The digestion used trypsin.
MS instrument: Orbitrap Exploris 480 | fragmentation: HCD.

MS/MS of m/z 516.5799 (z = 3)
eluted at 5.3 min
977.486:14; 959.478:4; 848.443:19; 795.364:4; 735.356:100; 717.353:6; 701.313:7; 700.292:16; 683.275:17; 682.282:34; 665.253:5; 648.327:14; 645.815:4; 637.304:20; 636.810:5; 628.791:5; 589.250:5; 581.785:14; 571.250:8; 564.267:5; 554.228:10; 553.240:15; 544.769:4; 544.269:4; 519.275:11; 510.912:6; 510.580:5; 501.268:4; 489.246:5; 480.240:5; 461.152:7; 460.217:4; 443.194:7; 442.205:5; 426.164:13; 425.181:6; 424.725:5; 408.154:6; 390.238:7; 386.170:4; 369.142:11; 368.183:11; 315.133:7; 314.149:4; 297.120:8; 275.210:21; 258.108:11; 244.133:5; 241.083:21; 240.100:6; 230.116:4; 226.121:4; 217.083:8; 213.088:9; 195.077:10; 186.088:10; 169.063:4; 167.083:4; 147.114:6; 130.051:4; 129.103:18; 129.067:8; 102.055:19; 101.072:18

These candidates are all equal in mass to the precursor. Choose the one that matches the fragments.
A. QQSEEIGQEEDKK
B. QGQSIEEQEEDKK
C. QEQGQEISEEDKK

C. The b and y ion matches total 6 for A, 8 for B and 19 for C.

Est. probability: 99%
Peak assignments: 101.072 (a1) | 102.055 (imm(E)) | 129.103 (y1-H2O) | 147.114 (y1) | 186.088 (QG internal) | 217.083 (SE internal) | 230.116 (a2) | 240.100 (b2-H2O) | 241.083 (b2-NH3) | 244.133 (DK internal) | 258.108 (b2) | 275.210 (y2) | 297.120 (EQG-H2O internal) | 314.149 (QGQ internal) | 315.133 (EQG internal) | 368.183 (y6++) | 369.142 (b3-NH3) | 386.170 (b3) | 390.238 (y3) | 424.725 (y7++) | 425.181 (b4-H2O) | 426.164 (b4-NH3) | 443.194 (b4) | 461.152 (SEED internal) | 480.240 (y8-H2O++) | 489.246 (y8++) | 501.268 (y4-H2O) | 510.580 (p-H2O+++) | 510.912 (p-NH3+++) | 519.275 (y4) | 544.269 (y9-H2O++) | 544.769 (y9-NH3++) | 553.240 (b5-H2O) | 554.228 (b5-NH3) | 571.250 (b5) | 581.785 (y10++) | 636.810 (y11-H2O++) | 637.304 (y11-NH3++) | 645.815 (y11++) | 648.327 (y5) | 682.282 (b6-H2O) | 683.275 (b6-NH3) | 700.292 (b6) | 701.313 (b12++) | 717.353 (y6-H2O) | 735.356 (y6) | 795.364 (b7-H2O) | 848.443 (y7) | 959.478 (y8-H2O) | 977.486 (y8)